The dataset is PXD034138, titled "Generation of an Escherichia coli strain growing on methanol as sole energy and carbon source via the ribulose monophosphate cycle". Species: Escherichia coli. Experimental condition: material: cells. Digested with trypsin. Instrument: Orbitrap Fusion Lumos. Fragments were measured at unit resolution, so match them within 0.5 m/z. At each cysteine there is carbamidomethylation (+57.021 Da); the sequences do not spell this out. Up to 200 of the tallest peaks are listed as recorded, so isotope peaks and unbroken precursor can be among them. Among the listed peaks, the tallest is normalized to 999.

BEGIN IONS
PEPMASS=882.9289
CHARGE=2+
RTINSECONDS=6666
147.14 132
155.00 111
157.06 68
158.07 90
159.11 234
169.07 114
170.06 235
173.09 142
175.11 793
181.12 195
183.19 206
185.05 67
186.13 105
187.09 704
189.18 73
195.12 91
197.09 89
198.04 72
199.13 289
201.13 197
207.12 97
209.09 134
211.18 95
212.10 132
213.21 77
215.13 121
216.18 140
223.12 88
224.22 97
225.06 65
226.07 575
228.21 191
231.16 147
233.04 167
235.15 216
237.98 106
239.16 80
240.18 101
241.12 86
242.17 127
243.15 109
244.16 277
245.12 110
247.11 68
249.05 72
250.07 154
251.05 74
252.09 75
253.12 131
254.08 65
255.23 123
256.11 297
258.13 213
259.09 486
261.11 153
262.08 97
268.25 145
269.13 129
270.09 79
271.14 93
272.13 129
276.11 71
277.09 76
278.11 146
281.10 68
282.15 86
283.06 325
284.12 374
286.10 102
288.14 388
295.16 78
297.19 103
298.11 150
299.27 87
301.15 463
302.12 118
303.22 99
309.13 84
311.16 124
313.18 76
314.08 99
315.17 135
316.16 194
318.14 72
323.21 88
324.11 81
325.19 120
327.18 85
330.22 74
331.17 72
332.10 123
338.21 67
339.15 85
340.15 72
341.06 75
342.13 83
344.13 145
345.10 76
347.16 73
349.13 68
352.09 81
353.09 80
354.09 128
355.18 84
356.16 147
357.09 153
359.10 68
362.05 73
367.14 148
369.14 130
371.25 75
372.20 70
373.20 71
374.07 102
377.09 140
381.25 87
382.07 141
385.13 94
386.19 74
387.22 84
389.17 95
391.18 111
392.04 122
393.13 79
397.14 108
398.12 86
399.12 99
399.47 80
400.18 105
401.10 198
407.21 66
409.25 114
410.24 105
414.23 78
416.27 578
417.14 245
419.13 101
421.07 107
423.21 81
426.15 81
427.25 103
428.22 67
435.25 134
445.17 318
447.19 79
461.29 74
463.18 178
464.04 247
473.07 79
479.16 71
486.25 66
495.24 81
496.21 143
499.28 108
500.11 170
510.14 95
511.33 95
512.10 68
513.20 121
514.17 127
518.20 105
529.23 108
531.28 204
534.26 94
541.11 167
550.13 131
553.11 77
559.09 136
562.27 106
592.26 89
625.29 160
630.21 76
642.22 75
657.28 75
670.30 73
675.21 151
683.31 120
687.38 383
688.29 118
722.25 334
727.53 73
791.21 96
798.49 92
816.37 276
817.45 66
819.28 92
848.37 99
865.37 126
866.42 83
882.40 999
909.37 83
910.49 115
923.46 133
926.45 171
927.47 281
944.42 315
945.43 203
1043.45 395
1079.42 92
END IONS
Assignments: 175.11: y1 +R; 416.27: y3 +KI; 531.28: y4 +D; 687.38: y6 +GV; 816.37: y7 +E; 944.42: y8 +Q; 1043.45: y9 +V; 259.09: b2 +(pyro)-QF; 316.16: b3 +G; 445.17: b4 +E; 722.25: b6 +NY; 157.06: y1-H2O; 298.11: b3-H2O; 288.14: y2 or a3; 688.29: y6 isotope; 817.45: y7 isotope; 945.43: y8 isotope
Suggested sequence: (pyro)-QFGENYVQEGVDKIR
Probability correct: 99%
Next best: -
Formula: C78H117N21O26 | Monoisotopic mass: 1763.8479 Da | Bond coverage: 10 of 14 | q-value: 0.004